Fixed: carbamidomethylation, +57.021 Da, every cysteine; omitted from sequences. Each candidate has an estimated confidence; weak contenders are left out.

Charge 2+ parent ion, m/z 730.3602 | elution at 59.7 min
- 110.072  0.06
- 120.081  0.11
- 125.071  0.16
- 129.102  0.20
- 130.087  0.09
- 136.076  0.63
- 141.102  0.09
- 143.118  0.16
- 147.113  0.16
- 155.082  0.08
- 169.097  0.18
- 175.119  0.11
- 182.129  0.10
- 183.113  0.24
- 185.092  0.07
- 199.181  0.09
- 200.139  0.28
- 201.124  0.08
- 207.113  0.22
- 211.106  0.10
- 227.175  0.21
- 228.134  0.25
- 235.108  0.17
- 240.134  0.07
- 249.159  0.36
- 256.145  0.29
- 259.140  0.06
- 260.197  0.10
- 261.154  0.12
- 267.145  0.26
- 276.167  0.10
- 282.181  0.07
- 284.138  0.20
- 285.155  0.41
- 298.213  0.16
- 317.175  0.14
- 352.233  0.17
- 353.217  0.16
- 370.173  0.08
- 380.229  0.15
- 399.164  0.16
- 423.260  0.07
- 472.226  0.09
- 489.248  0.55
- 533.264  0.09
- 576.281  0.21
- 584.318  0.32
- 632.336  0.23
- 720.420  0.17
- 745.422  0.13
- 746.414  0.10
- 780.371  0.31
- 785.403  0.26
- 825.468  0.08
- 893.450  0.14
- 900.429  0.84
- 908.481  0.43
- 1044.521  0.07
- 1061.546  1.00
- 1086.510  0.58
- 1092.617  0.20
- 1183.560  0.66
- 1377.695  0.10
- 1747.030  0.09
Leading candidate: LYPWDSSSTYIK
Probability: 0.99
Monoisotopic mass: 1458.7031 Da | Precursor error: +1.9 ppm | Neutral mass: 1458.706 Da | Residues whose order the peaks leave open: L1-Y2, S6-T9
What each peak is:
y1: 147.113
y2: 260.197
y3: 423.260
y7: 785.403
y8: 900.429
y9: 1086.510
y10: 1183.560
y1-18: 129.102
y1-17: 130.087
b2-18: 259.140
a2: 249.159
int PWD: 399.164
imm Y: 136.076
Probable second peptide in the scan: QVGIPAIGFSPMNK (2+, m/z 729.89): b2 228.134, y2 261.154, b3 285.155, y4 489.248, y5 576.281, y7 780.371, y8 893.450, y10 1061.546

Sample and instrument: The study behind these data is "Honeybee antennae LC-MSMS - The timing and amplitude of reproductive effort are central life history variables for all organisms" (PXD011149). organism=Apis mellifera. Nurse bee antennae homogenized in liquid nitrogen, urea/thiourea/CHAPS lysis, trypsin digestion, high pH reversed-phase fractionation into 7 fractions; nano-LC-MS/MS on Q Exactive HF with EASY-nLC 1200; label-free quantification in PEAKS. The proteins underwent trypsin digestion.